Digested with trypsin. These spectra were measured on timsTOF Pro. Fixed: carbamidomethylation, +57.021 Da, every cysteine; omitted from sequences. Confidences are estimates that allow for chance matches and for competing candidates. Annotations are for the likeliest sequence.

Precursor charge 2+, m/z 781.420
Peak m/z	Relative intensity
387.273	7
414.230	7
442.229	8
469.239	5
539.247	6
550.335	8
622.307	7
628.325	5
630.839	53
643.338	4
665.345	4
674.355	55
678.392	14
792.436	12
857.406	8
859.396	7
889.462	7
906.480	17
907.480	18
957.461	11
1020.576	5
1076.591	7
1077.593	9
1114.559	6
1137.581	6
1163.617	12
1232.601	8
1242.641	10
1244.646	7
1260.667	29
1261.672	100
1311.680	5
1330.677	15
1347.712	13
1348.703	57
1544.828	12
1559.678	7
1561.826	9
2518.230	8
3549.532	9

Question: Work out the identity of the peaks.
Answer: 387.27 y3+ +VIR; 550.34 y4+ +Y; 678.39 y5+ +Q; 792.44 y6+ +N; 906.48 y7+ +N; 1076.59 y9+ +GI; 1163.62 y10+ +S; 1260.67 y11+ +P; 630.84 y11++; 1347.71 y12+ +S; 674.36 y12++; 1330.68 y12-NH3+; 665.35 y12-H2O++; 1561.83 precursor+; 469.24 internal PSGIN; 907.48 y7+ 13C; 1077.59 y9+ 13C

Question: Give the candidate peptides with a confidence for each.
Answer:
1. TISPSGINNQYVIR (confidence 99%)

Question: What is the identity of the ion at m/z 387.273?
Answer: m/z 387.273 corresponds to y3+, i.e. the last 3 residues (VIR), charge 1+.

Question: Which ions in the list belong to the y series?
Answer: y3, y4, y5, y6, y7, y9, y10, y11 and y12.

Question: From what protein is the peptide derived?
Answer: Nucleus-vacuole junction protein 2 (nvj2, O94464), residues 97 to 110.